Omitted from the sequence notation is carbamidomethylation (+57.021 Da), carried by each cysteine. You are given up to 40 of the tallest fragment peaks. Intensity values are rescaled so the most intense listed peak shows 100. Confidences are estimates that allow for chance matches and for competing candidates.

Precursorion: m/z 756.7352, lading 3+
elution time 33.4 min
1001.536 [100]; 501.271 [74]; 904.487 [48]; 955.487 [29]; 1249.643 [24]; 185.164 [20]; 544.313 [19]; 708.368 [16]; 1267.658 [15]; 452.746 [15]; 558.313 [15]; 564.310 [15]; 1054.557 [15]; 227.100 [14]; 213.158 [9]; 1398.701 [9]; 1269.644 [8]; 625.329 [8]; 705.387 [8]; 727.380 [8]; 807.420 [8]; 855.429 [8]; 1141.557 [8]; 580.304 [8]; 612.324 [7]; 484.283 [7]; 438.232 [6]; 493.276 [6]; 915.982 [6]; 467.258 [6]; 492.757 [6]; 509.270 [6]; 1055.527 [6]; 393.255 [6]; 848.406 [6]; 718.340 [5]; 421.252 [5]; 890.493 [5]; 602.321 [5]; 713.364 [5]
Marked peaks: y3 +YQK 438.232; y4 +A 509.270; y5 +A 580.304; y6 +Q 708.368; y7 +V 807.420; y8 +P 904.487; y8^2+ 452.746; y9 +P 1001.536; y9^2+ 501.271; y11 +FT 1249.643; y11^2+ 625.329; b2 +VL 213.158; b4 +AH 421.252; b5 +H 558.313; b6 +F 705.387; b8 +GK 890.493; b11 +EFT 1267.658; b17^2+ 915.982; y9-NH3^2+ 492.757; a2 185.164; PVQAA internal 467.258; PPVQA internal 493.276; PPVQAA internal 564.310
Best candidate: VLAHHFGKEFTPPVQAAYQK
Certainty: 99%
Calculated mass: 2267.1851 Da | Protein: Hemoglobin subunit beta (HBB, P68871) | Observed mass: 2267.184 Da

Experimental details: The sample under study is from Homo sapiens. The sample: material: urine; method: MStern blot, Q Exactive, 75 min gradient, DDA. Fragmentation mode: HCD.